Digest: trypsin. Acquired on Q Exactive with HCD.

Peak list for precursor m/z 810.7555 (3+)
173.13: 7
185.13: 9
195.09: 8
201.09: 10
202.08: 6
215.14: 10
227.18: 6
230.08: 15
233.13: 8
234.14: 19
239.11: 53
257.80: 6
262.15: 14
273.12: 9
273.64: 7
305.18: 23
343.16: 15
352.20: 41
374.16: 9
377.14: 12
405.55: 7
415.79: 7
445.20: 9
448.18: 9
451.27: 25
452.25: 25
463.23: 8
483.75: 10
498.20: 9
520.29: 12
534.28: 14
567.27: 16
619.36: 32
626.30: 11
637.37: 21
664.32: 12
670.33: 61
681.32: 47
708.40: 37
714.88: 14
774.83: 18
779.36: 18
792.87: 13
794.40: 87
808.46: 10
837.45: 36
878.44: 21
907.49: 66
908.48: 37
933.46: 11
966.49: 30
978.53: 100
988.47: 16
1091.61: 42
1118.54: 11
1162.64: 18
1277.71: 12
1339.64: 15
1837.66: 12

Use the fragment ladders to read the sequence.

The precursor appears at m/z 810.7555 with charge 3+; its neutral mass is 2429.245 Da.

y series, reading in from the C-terminus, initial value water plus a proton (19.018):
y2 234.14: +215.12 = a mass that would fit K + S
y3 305.18: +71.04 = A
y4 452.25: +147.07 = F
y5 567.27: +115.02 = D
y6 681.32: +114.05 = N
y7 794.40: +113.08 = L/I
y8 907.49: +113.09 = L/I
y9 978.53: +71.04 = A
y10 1091.61: +113.08 = L/I
y11 1162.64: +71.03 = A
Step from the final y ion to the whole peptide (MH+): 1267.61 = an open gap

b ions in order from the N-terminus, measured from a proton (1.007):
b2 239.11: +238.10 = a mass that would fit H + T
b3 352.20: +113.09 = L/I
b4 451.27: +99.07 = V
b6 637.37: +186.10 = a mass that would fit S + V
b7 708.40: +71.03 = A
b8 837.45: +129.05 = E
b9 966.49: +129.04 = E
b? 1339.64: +373.15 = an open gap

Given the precursor mass, the b ion at 966.49 and the y ion at 1162.64 break bonds that are 302.13 apart: an open gap

What the steps support is <gap 238.10>LV<gap 186.10>AEE<gap 302.13>ALALLNDFA<gap 215.12>; they leave the rest open. I and L are not distinguished.

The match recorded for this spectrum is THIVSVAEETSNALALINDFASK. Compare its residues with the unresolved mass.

238.10: TH, 238.107 by calculation
186.10: SV, 186.100 by calculation
302.13: TSN, 302.123 by calculation
215.12: SK, 215.127 by calculation
Calculated mass 2429.244 Da; observed 2429.245 Da.

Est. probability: 99%
Identified fragments:
234.14	y2
305.18	y3
452.25	y4
567.27	y5
681.32	y6
794.40	y7
907.49	y8
978.53	y9
1091.61	y10
1162.64	y11
239.11	b2
352.20	b3
451.27	b4
637.37	b6
708.40	b7
837.45	b8
966.49	b9
483.75	b9 2+
534.28	b10 2+
1339.64	b13
670.33	b13 2+
520.29	b5-H2O
619.36	b6-H2O
626.30	b12-NH3 2+
185.13	int AL
201.09	int AE
202.08	int SN
227.18	int LI
230.08	int ND
273.12	int SNA
343.16	int IND
377.14	int NDF
448.18	int NDFA